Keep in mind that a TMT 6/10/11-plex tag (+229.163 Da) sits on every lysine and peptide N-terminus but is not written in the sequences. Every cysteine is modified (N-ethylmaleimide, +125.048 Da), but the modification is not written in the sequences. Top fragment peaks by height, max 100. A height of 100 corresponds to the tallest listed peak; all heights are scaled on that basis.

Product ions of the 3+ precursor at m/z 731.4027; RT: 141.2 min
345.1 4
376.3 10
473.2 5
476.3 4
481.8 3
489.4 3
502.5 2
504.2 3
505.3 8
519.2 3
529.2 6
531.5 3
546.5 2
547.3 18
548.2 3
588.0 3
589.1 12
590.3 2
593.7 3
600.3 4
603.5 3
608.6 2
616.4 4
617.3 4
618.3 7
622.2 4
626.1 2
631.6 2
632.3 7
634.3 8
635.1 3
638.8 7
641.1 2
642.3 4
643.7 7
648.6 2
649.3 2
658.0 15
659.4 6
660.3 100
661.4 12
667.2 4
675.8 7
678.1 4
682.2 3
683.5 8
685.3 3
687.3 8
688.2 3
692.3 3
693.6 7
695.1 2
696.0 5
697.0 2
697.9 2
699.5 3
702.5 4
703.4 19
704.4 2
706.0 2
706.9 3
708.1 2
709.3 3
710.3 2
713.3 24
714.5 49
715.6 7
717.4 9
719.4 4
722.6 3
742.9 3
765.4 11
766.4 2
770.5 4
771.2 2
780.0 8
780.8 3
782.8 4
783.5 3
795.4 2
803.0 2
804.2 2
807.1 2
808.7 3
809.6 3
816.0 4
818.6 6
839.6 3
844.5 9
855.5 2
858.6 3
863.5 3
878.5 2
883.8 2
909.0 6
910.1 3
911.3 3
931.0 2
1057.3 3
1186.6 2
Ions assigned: 376.3 y(1), 505.3 y(2), 634.3 y(3), 765.4 y(4), 878.5 y(5), 683.5 b(4), 1186.6 b(7), 658.0 b(8)^2+, 714.5 b(9)^2+, 844.5 b(11)^2+, 616.4 y(3)-H2O, 635.1 y(3) M+1, 766.4 y(4) M+1
Likeliest peptide: QVLLCFQQLMEEK
Certainty: 90%
Modified residues: only the fixed ones
Chemical formula: C93[13C]8H164N20[15N]2O27S2
Calculated mass: 2191.1787 Da
Mass error: +3.5 ppm
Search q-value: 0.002
Source protein: Thymidylate kinase (Dtymk, P97930)
Organism: Mus musculus
Stretches of unproven order: Q1-L4, C5-Q7

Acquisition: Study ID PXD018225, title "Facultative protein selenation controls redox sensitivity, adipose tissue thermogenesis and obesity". In terms of species, the sample is from Mus musculus. Peptides were generated by digestion with trypsin. Data were collected with CID fragmentation on LTQ Orbitrap Velos. The fragment scans are low resolution (about ±0.5 m/z).